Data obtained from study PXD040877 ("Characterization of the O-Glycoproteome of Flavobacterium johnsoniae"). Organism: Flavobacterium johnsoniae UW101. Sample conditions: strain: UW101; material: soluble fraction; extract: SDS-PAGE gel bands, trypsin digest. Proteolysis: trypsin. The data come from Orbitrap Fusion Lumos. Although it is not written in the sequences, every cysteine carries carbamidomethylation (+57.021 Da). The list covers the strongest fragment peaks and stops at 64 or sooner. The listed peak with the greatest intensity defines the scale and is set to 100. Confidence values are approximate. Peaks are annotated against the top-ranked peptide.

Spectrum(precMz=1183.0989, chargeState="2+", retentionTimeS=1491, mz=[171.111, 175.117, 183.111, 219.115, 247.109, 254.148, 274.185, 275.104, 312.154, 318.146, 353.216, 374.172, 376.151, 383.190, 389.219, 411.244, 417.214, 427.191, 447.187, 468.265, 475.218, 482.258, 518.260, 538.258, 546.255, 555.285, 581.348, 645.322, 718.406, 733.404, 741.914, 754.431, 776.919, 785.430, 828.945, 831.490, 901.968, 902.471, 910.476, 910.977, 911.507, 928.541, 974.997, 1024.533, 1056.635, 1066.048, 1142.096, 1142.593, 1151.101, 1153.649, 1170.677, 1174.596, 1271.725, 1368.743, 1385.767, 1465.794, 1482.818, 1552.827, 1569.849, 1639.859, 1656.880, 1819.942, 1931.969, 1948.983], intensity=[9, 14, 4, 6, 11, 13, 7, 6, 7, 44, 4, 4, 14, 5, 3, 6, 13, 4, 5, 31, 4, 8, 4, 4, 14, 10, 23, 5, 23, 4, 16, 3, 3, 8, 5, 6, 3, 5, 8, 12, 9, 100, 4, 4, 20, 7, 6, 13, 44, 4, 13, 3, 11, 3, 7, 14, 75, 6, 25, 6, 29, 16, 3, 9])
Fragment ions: 175.117 y1+; 274.185 y2+; 411.244 y3+; 468.265 y4+; 581.348 y5+; 718.406 y6+; 831.490 y7+; 928.541 y8+; 1056.635 y9+; 1170.677 y10+; 1271.725 y11+; 1385.767 y12+; 1482.818 y13+; 741.914 y13++; 1569.849 y14+; 785.430 y14++; 1656.880 y15+; 828.945 y15++; 1819.942 y16+; 910.476 y16++; 1948.983 y17+; 974.997 y17++; 1024.533 y18++; 171.111 b2+; 318.146 b3+; 417.214 b4+; 546.255 b5+; 911.507 y8-NH3+; 1153.649 y10-NH3+; 1368.743 y12-NH3+; 1465.794 y13-NH3+; 733.404 y13-NH3++; 1552.827 y14-NH3+; 776.919 y14-NH3++; 1639.859 y15-NH3+; 901.968 y16-NH3++; 1931.969 y17-NH3+; 254.148 b3-CH4SO+; 353.216 b4-CH4SO+; 482.258 b5-CH4SO+; 645.322 b6-CH4SO+; 389.219 a4+; 518.260 a5+; 1151.101 parent-CH4SO++; 1174.596 parent-NH3++; 219.115 int VM[+15.9949]-CO; 247.109 int VM[+15.9949]; 376.151 int M[+15.9949]VE; 427.191 int PNTN; 475.218 int VM[+15.9949]VE; 555.285 int PNTNK; 902.471 y16-NH3++ isotope; 910.977 y16++ isotope
Candidates:
  AVM[+15.9949]VEYSSPNTNKPLHLGHVR (99%)
Modifications: oxidation on M3
Molecular formula: C103H165N31O31S
Monoisotopic mass: 2364.2008 Da
Explained intensity: 92%
Backbone bonds with an ion: 19 of 20
Source protein: Arginine--tRNA ligase (argS, A5FND6)
Protein positions: 115-135
Neutral mass: 2364.183 Da
Order taken from the database: A1-V2